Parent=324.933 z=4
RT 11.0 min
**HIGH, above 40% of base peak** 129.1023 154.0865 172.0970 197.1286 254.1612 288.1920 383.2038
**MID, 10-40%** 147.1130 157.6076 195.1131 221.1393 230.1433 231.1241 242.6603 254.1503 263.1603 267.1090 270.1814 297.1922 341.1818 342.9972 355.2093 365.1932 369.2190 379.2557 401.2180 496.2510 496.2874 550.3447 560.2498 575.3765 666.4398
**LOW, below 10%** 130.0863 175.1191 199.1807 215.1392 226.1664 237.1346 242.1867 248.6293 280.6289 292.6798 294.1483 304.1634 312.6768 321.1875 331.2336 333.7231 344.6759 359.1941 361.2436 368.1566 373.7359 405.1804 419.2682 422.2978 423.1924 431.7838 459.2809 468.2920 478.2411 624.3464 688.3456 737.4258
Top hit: RPEILKHEM(ox)K
Conf.: very strong, 99%
Mods: oxidation on M9 | Intensity explained: 40% | Backbone bonds with an ion: 8 of 9 | Protein: AP-1 complex subunit beta-1 (AP1B1, Q10567) | Position in protein: 313-322 | Precursor neutral mass: 1295.703 Da | Stretches of unproven order: R1-P2
Fragment matches: 129.1023 -> y_1-H2O, 130.0863 -> y_1-NH3, 147.1130 -> y_1, 226.1664 -> a_2, 237.1346 -> b_2-NH3, 248.6293 -> y_4-CH4SO^2, 254.1612 -> b_2, 280.6289 -> y_4^2, 294.1483 -> y_2, 312.6768 -> y_5-CH4SO^2, 344.6759 -> y_5^2, 355.2093 -> a_3, 359.1941 -> y_3-CH4SO, 365.1932 -> b_3-H2O, 369.2190 -> y_6-CH4SO^2, 383.2038 -> b_3, 401.2180 -> y_6^2, 405.1804 -> y_3-H2O, 423.1924 -> y_3, 468.2920 -> a_4, 496.2510 -> y_4-CH4SO, 496.2874 -> b_4, 560.2498 -> y_4, 624.3464 -> y_5-CH4SO, 688.3456 -> y_5, 737.4258 -> y_6-CH4SO

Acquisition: The biological material was derived from Homo sapiens. Conditions of this sample: clinical group: histologically normal; time: adult; material: natural killer cells; extract: basic reversed-phase peptide fractionation; method: basic reversed-phase fractionation, LTQ Orbitrap Elite; fraction: 25. Digestion of the proteins employed trypsin. Dissociation method: HCD.